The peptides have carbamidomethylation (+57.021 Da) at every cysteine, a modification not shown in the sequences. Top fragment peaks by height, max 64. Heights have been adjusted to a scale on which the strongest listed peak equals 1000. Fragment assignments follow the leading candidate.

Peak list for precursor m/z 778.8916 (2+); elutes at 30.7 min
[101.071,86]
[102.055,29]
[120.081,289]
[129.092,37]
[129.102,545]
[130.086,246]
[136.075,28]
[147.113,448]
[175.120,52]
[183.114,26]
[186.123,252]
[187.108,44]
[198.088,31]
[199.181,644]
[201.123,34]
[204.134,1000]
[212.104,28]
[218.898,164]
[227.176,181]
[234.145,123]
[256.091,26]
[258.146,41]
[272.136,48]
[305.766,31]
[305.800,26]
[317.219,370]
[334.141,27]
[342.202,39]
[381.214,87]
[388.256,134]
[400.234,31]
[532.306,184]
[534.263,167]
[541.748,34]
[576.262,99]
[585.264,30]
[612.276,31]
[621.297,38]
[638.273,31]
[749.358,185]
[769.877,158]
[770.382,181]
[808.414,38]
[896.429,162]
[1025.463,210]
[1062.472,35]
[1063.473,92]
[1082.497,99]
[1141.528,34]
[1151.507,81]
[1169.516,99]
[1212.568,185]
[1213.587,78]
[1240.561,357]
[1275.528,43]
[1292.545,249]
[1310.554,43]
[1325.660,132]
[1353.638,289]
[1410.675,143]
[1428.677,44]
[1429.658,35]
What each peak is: y1 +K (147.113), y2 +G (204.134), y3 +L (317.219), y4 +A (388.256), y6 +GS (532.306), y8 +FE (808.414), b2 +RD (272.136), b4 +YV (534.263), b5 +S (621.297), b6 +Q (749.358), b7 +F (896.429), b8 +E (1025.463), b9 +G (1082.497), b9++ (541.748), b10 +S (1169.516), b10++ (585.264), b11 +A (1240.561), b12 +L (1353.638), b13 +G (1410.675), y1-H2O (129.102), y1-NH3 (130.086), y2-H2O (186.123), y2-NH3 (187.108), b10-H2O (1151.507), b10-H2O++ (576.262), b11-NH3++ (612.276), a10 (1141.528), a11 (1212.568), p-H2O++ (769.877), p-NH3++ (770.382), FEG internal (334.141), immonium Q (101.071), immonium E (102.055), immonium F (120.081), immonium Y (136.075)
Interpretation: RDYVSQFEGSALGK (almost certain)
Elemental formula: C68H105N19O23; Calculated monoisotopic mass: 1555.7631 Da; Explained intensity: 73%; Cleavages seen: 11 of 13; From protein: Apolipoprotein A-I (APOA1, P02647); Protein positions: 51-64; Protein's organism: Homo sapiens; Cleavage: one end was not made by the enzyme; Order not shown by the fragments: R1-D2, Y3-V4

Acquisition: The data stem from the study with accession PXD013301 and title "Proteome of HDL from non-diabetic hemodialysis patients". Sampled organism(s): Homo sapiens. The sample: material: HDL from plasma; clinical group: hemodialysis, non-diabetic. Proteins were subjected to digestion with trypsin. The instrument in this experiment was Q Exactive.